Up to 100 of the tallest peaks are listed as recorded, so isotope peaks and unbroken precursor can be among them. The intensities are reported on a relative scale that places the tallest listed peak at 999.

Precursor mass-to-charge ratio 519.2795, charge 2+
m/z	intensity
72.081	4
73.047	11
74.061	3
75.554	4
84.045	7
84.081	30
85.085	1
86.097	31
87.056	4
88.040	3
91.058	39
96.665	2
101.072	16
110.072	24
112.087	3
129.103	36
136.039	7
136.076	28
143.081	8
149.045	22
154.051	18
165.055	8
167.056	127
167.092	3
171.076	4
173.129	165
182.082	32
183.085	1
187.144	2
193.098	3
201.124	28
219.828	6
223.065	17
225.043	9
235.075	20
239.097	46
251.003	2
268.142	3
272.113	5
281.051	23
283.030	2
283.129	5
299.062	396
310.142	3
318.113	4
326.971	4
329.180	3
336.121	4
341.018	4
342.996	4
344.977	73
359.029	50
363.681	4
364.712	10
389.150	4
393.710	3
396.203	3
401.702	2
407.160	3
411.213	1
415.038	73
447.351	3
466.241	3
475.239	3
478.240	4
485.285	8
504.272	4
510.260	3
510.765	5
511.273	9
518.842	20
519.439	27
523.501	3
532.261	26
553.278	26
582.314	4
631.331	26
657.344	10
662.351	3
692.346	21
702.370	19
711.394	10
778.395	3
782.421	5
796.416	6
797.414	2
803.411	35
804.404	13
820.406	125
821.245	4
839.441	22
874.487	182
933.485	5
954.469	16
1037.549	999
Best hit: SIQRSRAGY
Match probability: 98%
Modified residues: none; Monoisotopic mass: 1036.5414 Da; Precursor mass error: +2.9 ppm; Cleavages seen: 6 of 8; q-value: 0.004; Neutral mass: 1036.544 Da; Residues whose order the peaks leave open: S1-I2, A7-G8
Matched peaks:
1037.549  precursor
173.129  a2
820.406  y7-NH3
182.082  y1
86.097  immonium L/I
201.124  b2
136.076  immonium Y
553.278  y5
839.441  b8-NH3
692.346  y6-NH3
101.072  immonium Q
364.712  b6++
711.394  b6-NH3
485.285  b4
84.045  immonium Q-NH3
510.765  precursor-NH3++
933.485  y8-NH3
782.421  b7-NH3
310.142  y3
329.180  b3
112.087  immonium R-NH3
466.241  y4
183.085  y1 isotope

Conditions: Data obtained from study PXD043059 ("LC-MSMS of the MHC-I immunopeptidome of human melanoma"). Sample: Homo sapiens. Recorded for this sample: extract: MHC class I immunoprecipitated peptides. Note that the peptides were measured with no protease digestion. Instrument | orbitrap.